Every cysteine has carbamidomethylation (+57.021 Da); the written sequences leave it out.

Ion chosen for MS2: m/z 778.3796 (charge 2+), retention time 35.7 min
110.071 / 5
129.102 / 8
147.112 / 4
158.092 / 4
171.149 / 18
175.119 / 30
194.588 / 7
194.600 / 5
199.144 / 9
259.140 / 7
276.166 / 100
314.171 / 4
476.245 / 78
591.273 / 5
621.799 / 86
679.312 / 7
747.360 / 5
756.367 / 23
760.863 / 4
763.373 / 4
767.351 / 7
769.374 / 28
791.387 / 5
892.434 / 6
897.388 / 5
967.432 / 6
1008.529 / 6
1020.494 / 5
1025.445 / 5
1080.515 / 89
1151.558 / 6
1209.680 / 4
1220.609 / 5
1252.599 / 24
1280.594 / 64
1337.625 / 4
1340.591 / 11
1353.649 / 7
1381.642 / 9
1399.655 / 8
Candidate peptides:
  VVDSLQTSLDAETR, carrying a sodium ion in place of a proton (+21.982 Da) at an undetermined site	0.90
Measured neutral mass: 1554.745 Da
Labelled peaks: 158.092 -> y1-NH3, 171.149 -> a2, 175.119 -> y1, 199.144 -> b2, 259.140 -> y2-NH3, 276.166 -> y2, 476.245 -> y4, 591.273 -> y5, 679.312 -> y12(2+), 747.360 -> b7-H2O, 769.374 -> precursor-H2O(2+), 791.387 -> y7, 892.434 -> y8, 1020.494 -> y9, 1080.515 -> b10, 1151.558 -> b11, 1220.609 -> y11, 1252.599 -> a12, 1280.594 -> b12, 1340.591 -> y12-NH3, 1353.649 -> a13, 1381.642 -> b13

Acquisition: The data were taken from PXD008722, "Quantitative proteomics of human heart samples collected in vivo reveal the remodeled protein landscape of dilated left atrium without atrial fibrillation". The sample derives from Homo sapiens. Experimental condition: material: right atrium biopsy; clinical group: mitral valve regurgitation; fraction: 3. Digestion of the proteins employed trypsin. Acquisition details: instrument Q Exactive, fragmentation HCD.